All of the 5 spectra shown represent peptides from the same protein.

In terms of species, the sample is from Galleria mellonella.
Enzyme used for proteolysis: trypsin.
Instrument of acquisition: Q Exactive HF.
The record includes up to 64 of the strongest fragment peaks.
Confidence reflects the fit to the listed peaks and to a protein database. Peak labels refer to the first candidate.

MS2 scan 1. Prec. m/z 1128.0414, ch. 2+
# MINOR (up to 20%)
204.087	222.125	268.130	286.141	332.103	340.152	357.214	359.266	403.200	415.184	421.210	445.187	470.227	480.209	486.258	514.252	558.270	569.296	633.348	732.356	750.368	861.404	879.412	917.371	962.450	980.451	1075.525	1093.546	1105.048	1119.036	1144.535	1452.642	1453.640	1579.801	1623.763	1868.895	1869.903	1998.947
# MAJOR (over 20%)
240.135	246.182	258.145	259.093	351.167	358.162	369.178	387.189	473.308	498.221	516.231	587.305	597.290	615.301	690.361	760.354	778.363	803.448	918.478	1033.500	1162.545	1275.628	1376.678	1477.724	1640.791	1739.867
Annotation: 246.182 = y2 +VK, 359.266 = y3 +I, 473.308 = y4 +N, 690.361 = y6 +GC[Carbamidomethyl], 803.448 = y7 +I, 918.478 = y8 +D, 1033.500 = y9 +D, 1162.545 = y10 +E, 1275.628 = y11 +I, 1376.678 = y12 +T, 1477.724 = y13 +T, 1640.791 = y14 +Y, 1739.867 = y15 +V, 1868.895 = y16 +E, 258.145 = b2 +EK, 387.189 = b3 +E, 516.231 = b4 +E, 615.301 = b5 +V, 778.363 = b6 +Y, 879.412 = b7 +T, 980.451 = b8 +T, 1093.546 = b9 +I, 1452.642 = b12 +EDD, 1144.535 = y10-H2O, 1623.763 = y14-NH3, 240.135 = b2-H2O, 369.178 = b3-H2O, 498.221 = b4-H2O, 597.290 = b5-H2O, 760.354 = b6-H2O, 861.404 = b7-H2O, 962.450 = b8-H2O, 1075.525 = b9-H2O, 587.305 = a5, 750.368 = a6, 1119.036 = precursor-H2O^2, 259.093 = internal EE, 286.141 = internal DIG, 332.103 = internal GC[Carbamidomethyl]N, 340.152 = internal EEV-H2O, 358.162 = internal EEV, 445.187 = internal IGC[Carbamidomethyl]N, 486.258 = internal KEEV, 1453.640 = b12 iso1, 1869.903 = y16 iso1
Suggested sequence: EKEEVYTTIEDDIGC[Carbamidomethyl]NIVK
Confidence: high, 99%

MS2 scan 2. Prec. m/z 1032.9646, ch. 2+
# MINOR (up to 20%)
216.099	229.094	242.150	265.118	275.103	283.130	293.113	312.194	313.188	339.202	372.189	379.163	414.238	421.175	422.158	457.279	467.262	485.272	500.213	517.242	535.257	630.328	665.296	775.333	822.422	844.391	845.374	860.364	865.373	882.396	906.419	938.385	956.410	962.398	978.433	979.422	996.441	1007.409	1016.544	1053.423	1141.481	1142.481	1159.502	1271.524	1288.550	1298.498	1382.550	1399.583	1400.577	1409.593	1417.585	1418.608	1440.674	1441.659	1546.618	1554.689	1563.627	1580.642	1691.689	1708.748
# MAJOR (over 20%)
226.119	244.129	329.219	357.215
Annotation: 283.130 = y2 +TY, 882.396 = y7, 996.441 = y8 +N, 1159.502 = y9 +Y, 1288.550 = y10 +E, 1417.585 = y11 +E, 1580.642 = y12 +Y, 244.129 = b3 +ATA, 357.215 = b4 +L, 485.272 = b5 +Q, 906.419 = b8 +YEE, 1440.674 = b12, 1554.689 = b13 +N, 265.118 = y2-H2O, 379.163 = y3-H2O, 865.373 = y7-NH3, 978.433 = y8-H2O, 979.422 = y8-NH3, 1141.481 = y9-H2O, 1142.481 = y9-NH3, 1271.524 = y10-NH3, 1399.583 = y11-H2O, 1400.577 = y11-NH3, 1563.627 = y12-NH3, 1691.689 = y13-NH3, 226.119 = b3-H2O, 339.202 = b4-H2O, 467.262 = b5-H2O, 630.328 = b6-H2O, 329.219 = a4, 457.279 = a5, 216.099 = internal NT, 229.094 = internal NN, 242.150 = internal LQ, 275.103 = internal YE-H2O, 293.113 = internal YE, 313.188 = internal ALQ, 372.189 = internal NKE, 414.238 = internal TALQ, 421.175 = internal QYE, 422.158 = internal YEE
Suggested sequence: ATALQYEEYNKENNNTY
Confidence: high, 99%

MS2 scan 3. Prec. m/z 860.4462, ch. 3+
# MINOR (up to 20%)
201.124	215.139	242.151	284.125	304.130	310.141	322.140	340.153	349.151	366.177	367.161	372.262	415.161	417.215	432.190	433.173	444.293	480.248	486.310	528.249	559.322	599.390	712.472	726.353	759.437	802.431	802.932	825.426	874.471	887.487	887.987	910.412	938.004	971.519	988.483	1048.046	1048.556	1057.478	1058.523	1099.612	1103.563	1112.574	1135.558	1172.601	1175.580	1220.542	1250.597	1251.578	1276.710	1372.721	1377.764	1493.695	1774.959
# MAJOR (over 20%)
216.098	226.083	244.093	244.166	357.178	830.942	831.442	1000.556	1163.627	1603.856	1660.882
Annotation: 244.166 = y2 +PK, 372.262 = y3 +K, 599.390 = y5 +IN, 712.472 = y6 +L, 1000.556 = y8 +C[Carbamidomethyl]Q, 1163.627 = y9 +Y, 1276.710 = y10 +I, 1377.764 = y11 +T, 1603.856 = y13 +PE, 802.431 = y13^2, 1660.882 = y14 +G, 830.942 = y14^2, 887.487 = y15^2 +I, 938.004 = y16^2 +T, 1048.046 = y18^2 +GY, 244.093 = b2 +NE, 357.178 = b3 +I, 1103.563 = y19-NH3^2, 226.083 = b2-H2O, 340.153 = b3-NH3, 216.098 = a2, 215.139 = internal TI, 242.151 = internal IQ, 284.125 = internal GPE, 304.130 = internal GYT-H2O, 322.140 = internal GYT, 349.151 = internal QGY, 802.932 = y13^2 iso1, 831.442 = y14^2 iso1, 887.987 = y15^2 iso1, 1048.556 = y18^2 iso1
Suggested sequence: NEIQGYTIGPETIYC[Carbamidomethyl]QLINKPK
Confidence: high, 99%

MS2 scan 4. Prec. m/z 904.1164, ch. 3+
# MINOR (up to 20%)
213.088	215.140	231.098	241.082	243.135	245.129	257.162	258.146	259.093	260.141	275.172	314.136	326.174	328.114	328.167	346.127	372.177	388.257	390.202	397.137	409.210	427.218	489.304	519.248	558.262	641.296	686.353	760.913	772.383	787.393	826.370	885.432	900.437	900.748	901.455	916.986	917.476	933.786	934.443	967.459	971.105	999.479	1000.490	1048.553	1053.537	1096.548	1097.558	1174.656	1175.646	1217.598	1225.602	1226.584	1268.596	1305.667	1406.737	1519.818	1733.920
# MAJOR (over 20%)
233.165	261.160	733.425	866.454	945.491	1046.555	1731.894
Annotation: 275.172 = y2 +QK, 388.257 = y3 +I, 489.304 = y4 +T, 733.425 = y6 +PF, 1046.555 = y9 +PTD, 1174.656 = y10 +K, 1406.737 = y12 +TM, 1519.818 = y13 +L, 1731.894 = y15 +PD, 866.454 = y15^2, 916.986 = y16^2 +T, 945.491 = y17^2 +G, 1096.548 = y20^2 +SSQ, 1225.602 = y22^2 +EE, 261.160 = b2 +FL, 390.202 = b3 +E, 519.248 = b4 +E, 257.162 = y2-H2O, 258.146 = y2-NH3, 233.165 = a2, 213.088 = internal PD, 215.140 = internal LT, 231.098 = internal EE-CO, 241.082 = internal EE-H2O, 243.135 = internal LE, 245.129 = internal PF, 259.093 = internal EE, 260.141 = internal MK, 314.136 = internal TPD, 326.174 = internal PDL, 328.114 = internal EES-H2O, 346.127 = internal EES, 372.177 = internal LEE, 427.218 = internal TPDL, 558.262 = internal PDLTM, 686.353 = internal PDLTMK
Suggested sequence: FLEESSQGTPDLTMKPTDPFTIQK
Confidence: high, 99%

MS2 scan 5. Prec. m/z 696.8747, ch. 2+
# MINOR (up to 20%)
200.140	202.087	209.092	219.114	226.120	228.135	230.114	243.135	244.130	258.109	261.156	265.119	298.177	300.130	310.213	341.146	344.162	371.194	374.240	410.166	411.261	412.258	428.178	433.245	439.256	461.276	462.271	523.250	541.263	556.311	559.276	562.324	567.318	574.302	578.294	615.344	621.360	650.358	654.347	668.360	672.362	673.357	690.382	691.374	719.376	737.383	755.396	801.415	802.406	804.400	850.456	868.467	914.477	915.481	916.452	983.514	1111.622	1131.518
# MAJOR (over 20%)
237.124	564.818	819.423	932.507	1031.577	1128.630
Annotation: 261.156 = y2 +NK, 374.240 = y3 +L, 461.276 = y4 +S, 562.324 = y5 +T, 690.382 = y6 +Q, 819.423 = y7 +E, 932.507 = y8 +I, 1031.577 = y9 +V, 1128.630 = y10 +P, 564.818 = y10^2, 615.344 = y11^2 +T, 265.119 = b2 +YT, 244.130 = y2-NH3, 672.362 = y6-H2O, 673.357 = y6-NH3, 801.415 = y7-H2O, 802.406 = y7-NH3, 915.481 = y8-NH3, 344.162 = b3-H2O, 556.311 = b5-H2O, 914.477 = b8-H2O, 237.124 = a2, 200.140 = internal LN-CO, 228.135 = internal LN, 230.114 = internal QT, 243.135 = internal IE, 258.109 = internal EQ, 298.177 = internal TPV, 310.213 = internal PVI, 371.194 = internal IEQ, 411.261 = internal TPVI, 439.256 = internal PVIE, 567.318 = internal PVIEQ, 668.360 = internal PVIEQT
Suggested sequence: YTPVIEQTSLNK
Confidence: high, 99%

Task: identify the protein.
Juvenile hormone-binding protein-like (LOC113509632, A0A6J1W7P3).

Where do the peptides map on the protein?
FLEESSQGTPDLTMKPTDPFTIQK (41-64), NEIQGYTIGPETIYCQLINKPK (154-175), YTPVIEQTSLNK (178-189), EKEEVYTTIEDDIGCNIVK (190-208), ATALQYEEYNKENNNTY (220-236).

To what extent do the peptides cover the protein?
Covered: 94 of 236 residues = 40%.